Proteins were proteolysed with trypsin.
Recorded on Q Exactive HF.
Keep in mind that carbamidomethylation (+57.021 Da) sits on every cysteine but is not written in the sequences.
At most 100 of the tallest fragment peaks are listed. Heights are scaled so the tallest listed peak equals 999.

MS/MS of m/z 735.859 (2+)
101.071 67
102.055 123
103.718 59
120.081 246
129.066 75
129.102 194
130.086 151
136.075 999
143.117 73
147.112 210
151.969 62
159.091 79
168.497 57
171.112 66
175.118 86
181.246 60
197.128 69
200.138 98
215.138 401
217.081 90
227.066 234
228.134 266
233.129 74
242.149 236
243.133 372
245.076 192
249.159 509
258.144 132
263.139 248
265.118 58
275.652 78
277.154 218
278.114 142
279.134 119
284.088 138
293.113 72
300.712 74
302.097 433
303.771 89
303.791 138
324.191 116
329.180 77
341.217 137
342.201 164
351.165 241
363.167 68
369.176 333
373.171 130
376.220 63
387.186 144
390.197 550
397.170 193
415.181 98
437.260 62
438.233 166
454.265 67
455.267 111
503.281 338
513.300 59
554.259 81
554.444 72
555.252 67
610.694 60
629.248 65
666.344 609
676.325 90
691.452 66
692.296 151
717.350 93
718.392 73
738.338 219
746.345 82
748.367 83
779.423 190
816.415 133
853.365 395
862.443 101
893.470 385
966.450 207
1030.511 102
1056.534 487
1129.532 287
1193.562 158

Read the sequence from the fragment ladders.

Precursor record: m/z 735.859 | charge 2+ | neutral mass 1469.703 Da.

y series read C-terminus first; origin at water plus a proton (19.018):
y1 147.112: +128.094 = K
y3 390.197: +243.085 = a gap, perhaps D + Q, or E + N, or G + W
y4 503.281: +113.084 = L/I
y5 666.344: +163.063 = Y
y6 779.423: +113.079 = L/I
y7 893.470: +114.047 = N
y8 1056.534: +163.064 = Y
Between the last y ion and the whole peptide (MH+): 414.18 = a gap of unknown composition

Take a proton (1.007) as the start and read the b series from the N-terminus:
b2 245.076: +244.069 = a gap, perhaps D + E, or M(+15.99) + P
b3 302.097: +57.021 = G
b4 415.181: +113.084 = L/I

These singly charged ions give only part of the sequence: <gap 244.069>GLYNLYL<gap 243.085>K. Any L could be I.

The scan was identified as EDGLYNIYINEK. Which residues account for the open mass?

244.069: ED, 244.070 by calculation
243.085: NE, 243.086 by calculation
Total: 1469.704 Da calculated, 1469.703 Da from the precursor.

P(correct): 0.99
Peak labels: 147.112 y1 | 390.197 y3 | 503.281 y4 | 666.344 y5 | 779.423 y6 | 893.470 y7 | 1056.534 y8 | 245.076 b2 | 302.097 b3 | 415.181 b4 | 129.102 y1-H2O | 130.086 y1-NH3 | 258.144 y2-H2O | 373.171 y3-NH3 | 438.233 y7-H2O++ | 227.066 b2-H2O | 284.088 b3-H2O | 397.170 b4-H2O | 102.055 a1 | 217.081 a2 | 387.186 a4 | 143.117 internal GL-CO | 171.112 internal GL | 200.138 internal NI-CO | 228.134 internal NI | 249.159 internal LY-CO | 277.154 internal LY | 278.114 internal YN | 554.259 internal YNIY | 136.075 immonium Y